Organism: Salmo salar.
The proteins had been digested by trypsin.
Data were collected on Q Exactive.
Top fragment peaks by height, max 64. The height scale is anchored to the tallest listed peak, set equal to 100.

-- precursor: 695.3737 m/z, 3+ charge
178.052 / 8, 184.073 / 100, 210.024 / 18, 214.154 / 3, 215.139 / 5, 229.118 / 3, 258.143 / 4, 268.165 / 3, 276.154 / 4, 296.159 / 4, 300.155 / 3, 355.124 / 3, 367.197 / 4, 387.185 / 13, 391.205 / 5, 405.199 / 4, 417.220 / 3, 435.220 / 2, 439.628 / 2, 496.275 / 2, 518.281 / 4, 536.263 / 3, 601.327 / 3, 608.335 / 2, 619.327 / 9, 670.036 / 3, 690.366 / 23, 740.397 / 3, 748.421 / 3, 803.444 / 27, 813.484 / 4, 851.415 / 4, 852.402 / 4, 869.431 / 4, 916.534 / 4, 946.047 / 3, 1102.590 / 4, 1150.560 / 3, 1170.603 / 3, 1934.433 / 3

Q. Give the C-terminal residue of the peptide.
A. That is lysine (K).

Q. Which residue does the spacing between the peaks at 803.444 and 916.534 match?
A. The two peaks differ by 113.090; this matches leucine or isoleucine (L/I), residue mass 113.084.

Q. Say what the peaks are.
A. 276.154 = y2, 405.199 = y3, 518.281 = y4, 619.327 = y5, 690.366 = y6, 803.444 = y7, 916.534 = y8, 1102.590 = y10, 608.335 = y11²⁺, 740.397 = b7, 869.431 = b8, 258.143 = y2-H2O, 387.185 = y3-H2O, 601.327 = y5-H2O, 296.159 = b3-NH3, 367.197 = b4-NH3, 851.415 = b8-H2O, 852.402 = b8-NH3, 1150.560 = b11-H2O, 214.154 = a2, 215.139 = internal-TI, 229.118 = internal-LD, 300.155 = internal-LDA

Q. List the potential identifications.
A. QIAALENELDALIATIEEK, probability 99%